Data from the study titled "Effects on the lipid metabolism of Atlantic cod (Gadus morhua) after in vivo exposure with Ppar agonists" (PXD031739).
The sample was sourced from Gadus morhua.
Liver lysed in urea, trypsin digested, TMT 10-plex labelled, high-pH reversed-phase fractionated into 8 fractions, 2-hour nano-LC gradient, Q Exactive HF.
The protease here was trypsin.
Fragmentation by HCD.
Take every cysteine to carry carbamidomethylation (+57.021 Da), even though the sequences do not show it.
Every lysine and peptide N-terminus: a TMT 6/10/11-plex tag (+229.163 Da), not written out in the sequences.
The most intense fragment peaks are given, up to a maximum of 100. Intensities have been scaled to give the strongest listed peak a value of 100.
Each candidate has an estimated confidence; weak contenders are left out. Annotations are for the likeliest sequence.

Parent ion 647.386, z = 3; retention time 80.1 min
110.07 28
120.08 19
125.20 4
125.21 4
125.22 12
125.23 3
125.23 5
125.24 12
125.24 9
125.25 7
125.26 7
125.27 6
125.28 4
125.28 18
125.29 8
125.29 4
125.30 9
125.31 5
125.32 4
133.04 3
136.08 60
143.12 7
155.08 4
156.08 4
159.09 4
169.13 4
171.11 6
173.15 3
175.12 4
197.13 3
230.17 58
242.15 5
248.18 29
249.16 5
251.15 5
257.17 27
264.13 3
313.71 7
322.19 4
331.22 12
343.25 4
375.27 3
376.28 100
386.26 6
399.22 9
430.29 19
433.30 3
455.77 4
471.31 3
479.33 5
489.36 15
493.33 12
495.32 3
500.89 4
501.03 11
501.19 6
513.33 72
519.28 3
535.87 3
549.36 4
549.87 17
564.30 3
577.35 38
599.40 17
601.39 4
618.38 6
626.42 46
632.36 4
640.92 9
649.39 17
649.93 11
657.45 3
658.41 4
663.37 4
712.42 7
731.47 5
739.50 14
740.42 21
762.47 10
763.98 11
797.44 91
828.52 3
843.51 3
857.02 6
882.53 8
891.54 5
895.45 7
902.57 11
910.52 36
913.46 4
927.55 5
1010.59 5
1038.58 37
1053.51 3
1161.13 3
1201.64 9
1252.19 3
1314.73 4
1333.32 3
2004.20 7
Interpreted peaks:
- 110.07: imm H
- 120.08: imm F
- 136.08: imm Y
- 143.12: internal GL-28
- 171.11: internal GL
- 230.17: tag ion
- 242.15: internal LQ
- 251.15: internal LH
- 257.17: y2(2+)
- 313.71: y3(2+)
- 331.22: b1
- 376.28: y1
- 430.29: b2
- 495.32: y2-18
- 513.33: y2
- 549.36: a3
- 577.35: b3
- 626.42: y3
- 712.42: a4
- 739.50: y4
- 740.42: b4
- 797.44: b5
- 882.53: a6
- 902.57: y5
- 910.52: b6
- 1010.59: a7
- 1038.58: b7
- 1201.64: b8
- 1314.73: b9
Interpretation: TVFYGLQYILHK (almost certain)
Modifications: only the fixed ones
Molecular formula: C89[13C]8H148N18[15N]2O21
Precursor neutral mass: 1939.136 Da
Stretches of unproven order: none